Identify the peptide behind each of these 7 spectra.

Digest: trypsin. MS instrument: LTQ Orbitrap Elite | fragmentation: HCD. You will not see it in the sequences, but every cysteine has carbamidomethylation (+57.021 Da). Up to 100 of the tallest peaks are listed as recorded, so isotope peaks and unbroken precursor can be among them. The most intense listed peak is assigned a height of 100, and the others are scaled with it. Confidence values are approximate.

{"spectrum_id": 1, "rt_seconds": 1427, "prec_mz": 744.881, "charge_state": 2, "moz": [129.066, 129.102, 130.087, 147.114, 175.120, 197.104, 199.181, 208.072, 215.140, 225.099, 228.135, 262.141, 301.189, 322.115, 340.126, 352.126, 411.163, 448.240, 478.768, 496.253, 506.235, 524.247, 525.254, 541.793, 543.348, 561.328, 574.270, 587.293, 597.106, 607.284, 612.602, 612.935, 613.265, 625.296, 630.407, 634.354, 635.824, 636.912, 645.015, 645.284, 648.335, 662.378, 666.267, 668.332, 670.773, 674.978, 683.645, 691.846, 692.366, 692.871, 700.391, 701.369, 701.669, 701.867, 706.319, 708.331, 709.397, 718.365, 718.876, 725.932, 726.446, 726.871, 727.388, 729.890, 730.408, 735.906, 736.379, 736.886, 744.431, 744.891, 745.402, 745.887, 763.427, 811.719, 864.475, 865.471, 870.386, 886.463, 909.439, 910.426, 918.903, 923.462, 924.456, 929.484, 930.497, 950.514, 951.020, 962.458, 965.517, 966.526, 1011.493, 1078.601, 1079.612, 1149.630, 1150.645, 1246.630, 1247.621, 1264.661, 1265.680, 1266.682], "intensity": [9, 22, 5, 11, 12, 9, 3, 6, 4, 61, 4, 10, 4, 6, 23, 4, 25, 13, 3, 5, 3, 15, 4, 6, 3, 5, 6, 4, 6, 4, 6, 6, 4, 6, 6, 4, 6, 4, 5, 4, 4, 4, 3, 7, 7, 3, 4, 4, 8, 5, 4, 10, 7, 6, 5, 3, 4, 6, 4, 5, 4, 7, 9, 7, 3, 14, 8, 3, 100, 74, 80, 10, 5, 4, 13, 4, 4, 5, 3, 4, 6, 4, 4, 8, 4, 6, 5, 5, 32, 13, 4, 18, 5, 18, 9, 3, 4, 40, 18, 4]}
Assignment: SHDALTTTTLSVDK (prob. 99%)
Modified residues: none
Neutral mass: 1487.747 Da
Explained peaks:
m/z 147.11: y1
m/z 262.14: y2
m/z 448.24: y4
m/z 561.33: y5
m/z 662.38: y6
m/z 763.43: y7
m/z 864.48: y8
m/z 965.52: y9
m/z 1078.60: y10
m/z 1149.63: y11
m/z 1264.66: y12
m/z 701.37: y13++
m/z 225.10: b2
m/z 340.13: b3
m/z 411.16: b4
m/z 524.25: b5
m/z 625.30: b6
m/z 129.10: y1-H2O
m/z 130.09: y1-NH3
m/z 1247.62: y12-NH3
m/z 692.37: y13-H2O++
m/z 322.12: b3-H2O
m/z 506.24: b5-H2O
m/z 607.28: b6-H2O
m/z 708.33: b7-H2O
m/z 910.43: b9-H2O
m/z 197.10: a2
m/z 496.25: a5
m/z 736.38: precursor-NH3++
m/z 215.14: int(LT)
m/z 525.25: b5 13C
m/z 692.87: y13-H2O++ 13C
m/z 701.87: y13++ 13C
m/z 736.89: precursor-NH3++ 13C
m/z 865.47: y8 13C
m/z 966.53: y9 13C
m/z 1079.61: y10 13C

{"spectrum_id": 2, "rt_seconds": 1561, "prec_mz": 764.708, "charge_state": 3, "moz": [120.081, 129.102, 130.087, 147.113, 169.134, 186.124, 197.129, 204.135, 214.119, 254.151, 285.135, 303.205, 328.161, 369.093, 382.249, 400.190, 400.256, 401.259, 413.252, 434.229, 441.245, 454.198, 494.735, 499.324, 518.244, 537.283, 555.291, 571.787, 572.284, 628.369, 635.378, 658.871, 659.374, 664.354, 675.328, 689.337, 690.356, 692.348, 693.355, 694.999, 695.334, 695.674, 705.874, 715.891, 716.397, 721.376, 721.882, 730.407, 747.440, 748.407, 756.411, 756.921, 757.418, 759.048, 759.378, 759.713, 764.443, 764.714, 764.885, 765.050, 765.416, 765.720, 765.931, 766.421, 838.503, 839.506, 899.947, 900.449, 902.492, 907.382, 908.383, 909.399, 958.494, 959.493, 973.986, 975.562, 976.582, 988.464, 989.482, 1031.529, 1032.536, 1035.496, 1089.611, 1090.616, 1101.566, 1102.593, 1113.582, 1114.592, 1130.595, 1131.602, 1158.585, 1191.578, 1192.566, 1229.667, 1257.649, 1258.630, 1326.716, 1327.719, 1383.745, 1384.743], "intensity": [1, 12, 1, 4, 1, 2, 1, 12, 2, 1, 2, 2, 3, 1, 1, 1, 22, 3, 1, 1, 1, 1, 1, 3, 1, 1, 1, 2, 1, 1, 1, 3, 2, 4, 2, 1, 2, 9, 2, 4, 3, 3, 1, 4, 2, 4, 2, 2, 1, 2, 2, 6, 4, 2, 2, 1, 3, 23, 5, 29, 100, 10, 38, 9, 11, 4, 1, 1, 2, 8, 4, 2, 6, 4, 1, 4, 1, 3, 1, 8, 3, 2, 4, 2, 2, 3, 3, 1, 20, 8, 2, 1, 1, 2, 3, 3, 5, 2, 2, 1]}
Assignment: IRFPEQCGIGVKPCSEEGTK (prob. 90%)
Modified residues: only the fixed ones
Neutral mass: 2291.102 Da
Explained peaks:
m/z 147.11: y1
m/z 434.23: y4
m/z 907.38: y8
m/z 454.20: y8++
m/z 1035.50: y9
m/z 518.24: y9++
m/z 1191.58: y11
m/z 988.46: b8
m/z 494.74: b8++
m/z 1101.57: b9
m/z 1158.59: b10
m/z 1257.65: b11
m/z 129.10: y1-H2O
m/z 130.09: y1-NH3
m/z 759.05: precursor-NH3+++
m/z 764.71: precursor+++
m/z 120.08: immonium F
m/z 759.38: precursor-NH3+++ 13C
m/z 759.71: precursor-NH3+++ 13C2
m/z 765.05: precursor+++ 13C
m/z 908.38: y8 13C

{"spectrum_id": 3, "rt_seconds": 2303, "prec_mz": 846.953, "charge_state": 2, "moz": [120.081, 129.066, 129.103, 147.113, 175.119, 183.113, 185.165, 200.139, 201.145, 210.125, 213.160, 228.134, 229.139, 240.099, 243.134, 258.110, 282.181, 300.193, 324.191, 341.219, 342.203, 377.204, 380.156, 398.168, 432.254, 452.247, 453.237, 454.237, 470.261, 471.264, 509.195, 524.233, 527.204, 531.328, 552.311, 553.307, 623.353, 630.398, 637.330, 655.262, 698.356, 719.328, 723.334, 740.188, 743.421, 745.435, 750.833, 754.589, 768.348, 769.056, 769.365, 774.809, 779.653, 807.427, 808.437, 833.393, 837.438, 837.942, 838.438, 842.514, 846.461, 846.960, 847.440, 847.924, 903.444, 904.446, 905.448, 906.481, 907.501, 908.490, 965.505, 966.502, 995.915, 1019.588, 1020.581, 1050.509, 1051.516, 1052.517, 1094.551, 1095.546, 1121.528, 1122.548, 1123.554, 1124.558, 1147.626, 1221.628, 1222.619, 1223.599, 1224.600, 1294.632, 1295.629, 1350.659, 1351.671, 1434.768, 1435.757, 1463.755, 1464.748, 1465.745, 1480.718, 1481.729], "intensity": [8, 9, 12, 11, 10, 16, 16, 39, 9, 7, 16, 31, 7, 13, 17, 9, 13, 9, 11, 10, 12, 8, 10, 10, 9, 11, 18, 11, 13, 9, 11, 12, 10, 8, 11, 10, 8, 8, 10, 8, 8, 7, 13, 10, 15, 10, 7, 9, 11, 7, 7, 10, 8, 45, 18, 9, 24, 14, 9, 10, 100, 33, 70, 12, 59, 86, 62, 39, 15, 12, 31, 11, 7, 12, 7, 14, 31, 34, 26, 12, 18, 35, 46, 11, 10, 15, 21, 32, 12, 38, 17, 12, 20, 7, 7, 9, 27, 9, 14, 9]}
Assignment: LVSVAEEGYDVVGTVR (prob. 90%)
Modified residues: none
Neutral mass: 1691.891 Da
Explained peaks:
m/z 175.12: y1
m/z 432.25: y4
m/z 531.33: y5
m/z 630.40: y6
m/z 745.44: y7
m/z 908.49: y8
m/z 965.51: y9
m/z 1094.55: y10
m/z 1223.60: y11
m/z 1294.63: y12
m/z 1480.72: y14
m/z 213.16: b2
m/z 300.19: b3
m/z 282.18: b3-H2O
m/z 185.17: a2
m/z 966.50: y9 13C
m/z 1095.55: y10 13C
m/z 1224.60: y11 13C
m/z 1295.63: y12 13C
m/z 1481.73: y14 13C

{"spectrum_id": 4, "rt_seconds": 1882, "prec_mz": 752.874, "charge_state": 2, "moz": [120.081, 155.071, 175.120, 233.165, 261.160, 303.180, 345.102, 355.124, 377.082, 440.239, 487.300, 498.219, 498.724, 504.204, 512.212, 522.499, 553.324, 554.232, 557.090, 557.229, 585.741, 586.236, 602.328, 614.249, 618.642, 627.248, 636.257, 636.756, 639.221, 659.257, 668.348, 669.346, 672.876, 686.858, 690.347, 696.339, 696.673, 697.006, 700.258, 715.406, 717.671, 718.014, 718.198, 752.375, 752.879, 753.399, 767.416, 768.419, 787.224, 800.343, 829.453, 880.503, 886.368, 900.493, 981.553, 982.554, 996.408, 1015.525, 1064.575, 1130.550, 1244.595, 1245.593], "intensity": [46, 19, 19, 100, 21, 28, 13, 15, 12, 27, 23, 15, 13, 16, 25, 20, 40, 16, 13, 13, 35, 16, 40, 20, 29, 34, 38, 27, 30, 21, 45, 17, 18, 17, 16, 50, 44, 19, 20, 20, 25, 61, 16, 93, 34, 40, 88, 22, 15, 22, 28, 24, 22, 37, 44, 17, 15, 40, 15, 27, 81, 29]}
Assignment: FINDDANIDAIQR (prob. 99%)
Modified residues: none
Neutral mass: 1503.733 Da
Explained peaks:
m/z 175.12: y1
m/z 303.18: y2
m/z 487.30: y4
m/z 602.33: y5
m/z 715.41: y6
m/z 829.45: y7
m/z 900.49: y8
m/z 1015.53: y9
m/z 1130.55: y10
m/z 1244.60: y11
m/z 261.16: b2
m/z 233.17: a2
m/z 752.88: precursor++
m/z 120.08: immonium F
m/z 1245.59: y11 13C

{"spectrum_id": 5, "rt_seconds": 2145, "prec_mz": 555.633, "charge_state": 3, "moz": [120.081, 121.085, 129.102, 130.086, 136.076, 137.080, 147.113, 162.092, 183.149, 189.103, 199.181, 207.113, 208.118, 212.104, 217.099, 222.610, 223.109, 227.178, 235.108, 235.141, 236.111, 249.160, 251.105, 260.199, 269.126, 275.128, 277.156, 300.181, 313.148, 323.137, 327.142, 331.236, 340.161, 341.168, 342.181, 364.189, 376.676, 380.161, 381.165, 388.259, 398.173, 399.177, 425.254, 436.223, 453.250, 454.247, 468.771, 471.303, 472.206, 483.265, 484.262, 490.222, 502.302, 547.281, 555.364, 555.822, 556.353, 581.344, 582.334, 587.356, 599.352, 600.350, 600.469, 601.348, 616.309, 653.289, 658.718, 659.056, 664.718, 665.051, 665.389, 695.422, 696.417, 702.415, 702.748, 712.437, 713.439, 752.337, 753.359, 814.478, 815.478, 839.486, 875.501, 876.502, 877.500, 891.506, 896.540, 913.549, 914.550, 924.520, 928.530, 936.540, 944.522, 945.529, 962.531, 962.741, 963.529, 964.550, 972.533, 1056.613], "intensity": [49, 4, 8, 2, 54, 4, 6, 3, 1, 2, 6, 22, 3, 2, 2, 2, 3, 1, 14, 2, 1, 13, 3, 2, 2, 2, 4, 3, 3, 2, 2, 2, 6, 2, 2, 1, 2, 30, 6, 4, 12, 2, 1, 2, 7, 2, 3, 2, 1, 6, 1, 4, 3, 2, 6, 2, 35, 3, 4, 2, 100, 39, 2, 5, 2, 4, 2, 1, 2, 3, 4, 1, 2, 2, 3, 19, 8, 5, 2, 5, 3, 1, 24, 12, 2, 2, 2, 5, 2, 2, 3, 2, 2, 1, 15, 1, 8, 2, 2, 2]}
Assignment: HHNTYVVNLNNLVK (prob. 99%)
Modified residues: none
Neutral mass: 1663.877 Da
Explained peaks:
m/z 147.11: y1
m/z 587.36: y5
m/z 814.48: y7
m/z 913.55: y8
m/z 275.13: b2
m/z 490.22: b4
m/z 653.29: b5
m/z 327.14: b5++
m/z 752.34: b6
m/z 376.68: b6++
m/z 129.10: y1-H2O
m/z 130.09: y1-NH3
m/z 896.54: y8-NH3
m/z 472.21: b4-H2O
m/z 136.08: immonium Y
m/z 137.08: immonium Y 13C
m/z 815.48: y7 13C
m/z 914.55: y8 13C

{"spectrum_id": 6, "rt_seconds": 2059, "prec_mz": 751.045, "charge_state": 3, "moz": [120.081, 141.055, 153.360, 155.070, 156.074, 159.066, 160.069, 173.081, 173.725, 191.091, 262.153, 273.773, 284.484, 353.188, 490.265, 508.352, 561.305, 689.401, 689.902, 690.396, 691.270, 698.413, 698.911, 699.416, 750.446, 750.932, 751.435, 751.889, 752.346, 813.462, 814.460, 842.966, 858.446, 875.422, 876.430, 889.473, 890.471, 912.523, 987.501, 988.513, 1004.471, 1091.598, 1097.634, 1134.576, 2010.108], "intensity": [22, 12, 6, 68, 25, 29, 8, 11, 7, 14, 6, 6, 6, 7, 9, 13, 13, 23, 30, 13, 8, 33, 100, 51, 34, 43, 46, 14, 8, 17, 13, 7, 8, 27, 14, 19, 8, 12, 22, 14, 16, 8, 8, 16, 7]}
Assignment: KGTIVSAGGSEFLEGEQAEVSR (prob. 90%)
Modified residues: none
Neutral mass: 2250.113 Da
Explained peaks:
m/z 262.15: y2
m/z 490.27: y4
m/z 561.31: y5
m/z 875.42: y8
m/z 1004.47: y9
m/z 987.50: b11
m/z 1134.58: b12
m/z 120.08: immonium F
m/z 876.43: y8 13C
m/z 988.51: b11 13C

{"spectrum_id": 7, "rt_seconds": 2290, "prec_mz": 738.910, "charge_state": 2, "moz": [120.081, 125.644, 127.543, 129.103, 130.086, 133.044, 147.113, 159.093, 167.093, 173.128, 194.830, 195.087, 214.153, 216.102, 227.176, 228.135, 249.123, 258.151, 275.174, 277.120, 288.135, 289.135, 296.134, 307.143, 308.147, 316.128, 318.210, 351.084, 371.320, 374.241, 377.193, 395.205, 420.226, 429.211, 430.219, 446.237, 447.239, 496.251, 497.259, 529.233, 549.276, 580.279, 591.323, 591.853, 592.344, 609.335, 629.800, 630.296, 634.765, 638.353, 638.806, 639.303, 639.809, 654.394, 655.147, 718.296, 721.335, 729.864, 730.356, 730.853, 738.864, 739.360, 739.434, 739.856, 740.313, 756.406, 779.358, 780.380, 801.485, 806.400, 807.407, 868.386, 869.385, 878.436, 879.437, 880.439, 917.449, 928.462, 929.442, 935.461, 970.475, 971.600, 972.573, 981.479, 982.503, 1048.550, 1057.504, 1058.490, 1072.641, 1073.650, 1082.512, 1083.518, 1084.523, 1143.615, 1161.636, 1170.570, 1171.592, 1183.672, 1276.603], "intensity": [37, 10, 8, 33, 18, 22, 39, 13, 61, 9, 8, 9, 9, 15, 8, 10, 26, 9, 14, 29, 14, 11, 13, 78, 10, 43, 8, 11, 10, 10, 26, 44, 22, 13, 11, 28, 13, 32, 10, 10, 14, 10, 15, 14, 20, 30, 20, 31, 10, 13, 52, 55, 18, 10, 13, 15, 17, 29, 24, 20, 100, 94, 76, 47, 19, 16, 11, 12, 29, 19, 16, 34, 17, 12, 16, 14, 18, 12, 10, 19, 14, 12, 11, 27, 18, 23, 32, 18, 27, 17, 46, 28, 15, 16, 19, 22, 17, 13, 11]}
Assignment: FEQTGLSQVLVQK (prob. 99%)
Modified residues: none
Neutral mass: 1475.805 Da
Explained peaks:
m/z 147.11: y1
m/z 275.17: y2
m/z 374.24: y3
m/z 801.49: y7
m/z 971.60: y9
m/z 1072.64: y10
m/z 277.12: b2
m/z 129.10: y1-H2O
m/z 130.09: y1-NH3
m/z 258.15: y2-NH3
m/z 1183.67: y11-NH3
m/z 591.85: y11-H2O++
m/z 592.34: y11-NH3++
m/z 249.12: a2
m/z 120.08: immonium F
m/z 1073.65: y10 13C